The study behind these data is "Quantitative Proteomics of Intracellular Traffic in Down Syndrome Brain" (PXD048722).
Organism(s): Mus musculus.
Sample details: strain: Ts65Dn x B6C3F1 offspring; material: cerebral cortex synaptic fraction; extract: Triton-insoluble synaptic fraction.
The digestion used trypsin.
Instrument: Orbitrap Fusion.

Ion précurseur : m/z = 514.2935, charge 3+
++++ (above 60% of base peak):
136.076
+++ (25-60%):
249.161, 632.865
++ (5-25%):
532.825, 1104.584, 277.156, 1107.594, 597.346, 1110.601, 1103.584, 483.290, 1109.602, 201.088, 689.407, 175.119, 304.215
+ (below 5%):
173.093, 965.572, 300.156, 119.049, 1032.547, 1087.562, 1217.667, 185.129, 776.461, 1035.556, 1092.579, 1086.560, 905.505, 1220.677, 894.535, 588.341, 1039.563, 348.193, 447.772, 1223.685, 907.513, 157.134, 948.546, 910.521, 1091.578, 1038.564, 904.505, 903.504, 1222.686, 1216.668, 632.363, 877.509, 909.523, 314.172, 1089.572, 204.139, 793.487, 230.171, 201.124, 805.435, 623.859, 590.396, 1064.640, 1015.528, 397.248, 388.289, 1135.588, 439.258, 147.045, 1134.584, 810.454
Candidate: YLAEVATGEK(tmtpro)R 0.99
Formula: C62[13C]7H114N16[15N]2O21 | Bond coverage: 9 of 10 | Source protein: 14-3-3 protein gamma (Ywhag, P61982) | Residues: 133-143 | Protein's organism: Mus musculus | Precursor neutral mass: 1539.859 Da | Residues whose order the peaks leave open: G8-E9
What each peak is:
imm. Y	136.076
internal LA-CO	157.134
internal AT	173.093
y(1)	175.119
internal LA	185.129
internal AE	201.088
a(2)	249.161
b(2)	277.156
internal AEV	300.156
y(2)++	304.215
internal LAE	314.172
b(3)	348.193
y(4)++	397.248
y(5)-NH3++	439.258
y(5)++	447.772
y(6)++	483.290
y(7)++	532.825
y(8)-H2O++	588.341
y(2)-NH3	590.396
y(8)++	597.346
y(9)-H2O++	623.859
y(9)++	632.865
y(10)++	689.407
y(4)-NH3	776.461
y(4)	793.487
y(5)-NH3	877.509
y(5)	894.535
y(6)-NH3	948.546
y(6)	965.572
y(7)	1064.640